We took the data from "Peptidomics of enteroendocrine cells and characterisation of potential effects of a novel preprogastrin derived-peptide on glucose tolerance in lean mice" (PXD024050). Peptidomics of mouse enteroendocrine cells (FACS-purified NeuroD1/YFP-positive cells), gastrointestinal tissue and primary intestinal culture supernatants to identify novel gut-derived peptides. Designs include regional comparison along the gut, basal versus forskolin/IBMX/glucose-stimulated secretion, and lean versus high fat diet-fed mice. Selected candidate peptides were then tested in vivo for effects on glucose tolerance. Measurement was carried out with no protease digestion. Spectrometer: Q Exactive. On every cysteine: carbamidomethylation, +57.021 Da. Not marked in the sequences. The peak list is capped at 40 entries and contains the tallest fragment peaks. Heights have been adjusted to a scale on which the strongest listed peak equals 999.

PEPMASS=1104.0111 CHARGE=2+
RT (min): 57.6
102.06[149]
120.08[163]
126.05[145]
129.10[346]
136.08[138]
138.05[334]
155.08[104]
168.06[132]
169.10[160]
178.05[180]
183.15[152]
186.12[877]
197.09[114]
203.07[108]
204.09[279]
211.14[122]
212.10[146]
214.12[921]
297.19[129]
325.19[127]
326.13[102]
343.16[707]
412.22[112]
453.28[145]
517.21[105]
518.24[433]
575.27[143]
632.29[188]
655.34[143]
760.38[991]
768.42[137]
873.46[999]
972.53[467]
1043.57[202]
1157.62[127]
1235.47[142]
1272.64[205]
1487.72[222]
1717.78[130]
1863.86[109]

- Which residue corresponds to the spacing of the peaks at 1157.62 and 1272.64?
  Taking the difference yields 115.02, in agreement with aspartate (D), residue mass 115.03.

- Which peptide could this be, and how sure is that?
  NVEFDDSQDNAVLKGGPLSDS - secure, 99%

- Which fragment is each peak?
  518.24 [y5] | 632.29 [y7] | 760.38 [y8] | 873.46 [y9] | 972.53 [y10] | 1043.57 [y11] | 1157.62 [y12] | 1272.64 [y13] | 1487.72 [y15] | 1717.78 [y17] | 214.12 [b2] | 343.16 [b3] | 1235.47 [b11] | 203.07 [y2-H2O] | 197.09 [b2-NH3] | 326.13 [b3-NH3] | 186.12 [a2] | 155.08 [GP internal] | 183.15 [PL-CO internal] | 211.14 [PL internal] | 212.10 [GGP internal] | 325.19 [GGPL internal] | 102.06 [E immonium] | 120.08 [F immonium]